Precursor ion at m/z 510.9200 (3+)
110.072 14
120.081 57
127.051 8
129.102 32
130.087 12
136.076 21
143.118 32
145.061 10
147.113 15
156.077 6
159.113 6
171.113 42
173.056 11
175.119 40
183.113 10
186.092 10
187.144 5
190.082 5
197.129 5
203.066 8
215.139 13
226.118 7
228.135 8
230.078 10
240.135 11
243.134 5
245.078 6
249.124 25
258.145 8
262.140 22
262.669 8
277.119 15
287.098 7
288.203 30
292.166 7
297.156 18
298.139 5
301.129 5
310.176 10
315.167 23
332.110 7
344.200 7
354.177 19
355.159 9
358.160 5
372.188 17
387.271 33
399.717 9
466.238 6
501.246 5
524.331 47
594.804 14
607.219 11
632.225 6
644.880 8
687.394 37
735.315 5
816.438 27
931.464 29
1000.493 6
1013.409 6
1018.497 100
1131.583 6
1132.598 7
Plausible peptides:
  LGGN[Deamidated]GISDEYHVIR: 0.90
Mods: deamidation on N4
Formula: C66H103N19O23
Bond coverage: 12 of 13
Source protein: Glutaryl-CoA dehydrogenase, mitochondrial (GCDH, Q92947)
Protein positions: 389-402
Protein's organism: Homo sapiens
Observed mass: 1529.738 Da
Stretches of unproven order: L1-G2
Fragment annotation: y1 = 175.12, y2 = 288.20, y3 = 387.27, y4 = 524.33, y4 2+ = 262.67, y5 = 687.39, y5 2+ = 344.20, y6 = 816.44, y7 = 931.46, y7 2+ = 466.24, y8 = 1018.50, y9 = 1131.58, y10 2+ = 594.80, b2 = 171.11, b3 = 228.14, y6-H2O 2+ = 399.72, y8-H2O = 1000.49, a2 = 143.12, GN[Deamidated]-CO internal = 145.06, GN[Deamidated] internal = 173.06, SD internal = 203.07, GGN[Deamidated] internal = 230.08, GIS-H2O internal = 240.14, DE internal = 245.08, GIS internal = 258.15, GGN[Deamidated]G internal = 287.10, YH internal = 301.13, SDE internal = 332.11, Imm-H = 110.07, Imm-Y = 136.08

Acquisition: Origin (species): Homo sapiens. The experiment used HCD for fragmentation.